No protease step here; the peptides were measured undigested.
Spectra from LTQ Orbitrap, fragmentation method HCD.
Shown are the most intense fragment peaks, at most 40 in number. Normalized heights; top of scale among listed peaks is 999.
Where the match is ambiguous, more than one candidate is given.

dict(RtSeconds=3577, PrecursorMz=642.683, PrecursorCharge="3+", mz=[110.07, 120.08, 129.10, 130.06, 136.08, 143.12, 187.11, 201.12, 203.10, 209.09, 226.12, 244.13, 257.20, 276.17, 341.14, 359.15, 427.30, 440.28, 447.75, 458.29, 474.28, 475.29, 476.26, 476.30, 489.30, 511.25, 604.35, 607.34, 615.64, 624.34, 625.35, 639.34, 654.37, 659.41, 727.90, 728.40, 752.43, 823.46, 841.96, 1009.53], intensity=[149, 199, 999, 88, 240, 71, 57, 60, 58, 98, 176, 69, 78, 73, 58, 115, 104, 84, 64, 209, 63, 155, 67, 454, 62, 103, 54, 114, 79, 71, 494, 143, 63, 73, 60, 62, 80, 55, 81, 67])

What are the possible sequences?
DKDLFKAVDAALKKYNS (0.99)

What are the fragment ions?
- imm(F), 120.08
- imm(Y), 136.08
- b2-H2O, 226.12
- b2, 244.13
- b3-H2O, 341.14
- b3, 359.15
- y8++, 447.75
- y4, 511.25
- y5, 639.34
- y12++, 654.37
- y13++, 727.90
- y13++ 13C, 728.40
- y6, 752.43
- y7, 823.46
- y15++, 841.96
- y9, 1009.53

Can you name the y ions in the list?
y4, y5, y6, y7, y8, y9, y12, y13 and y15.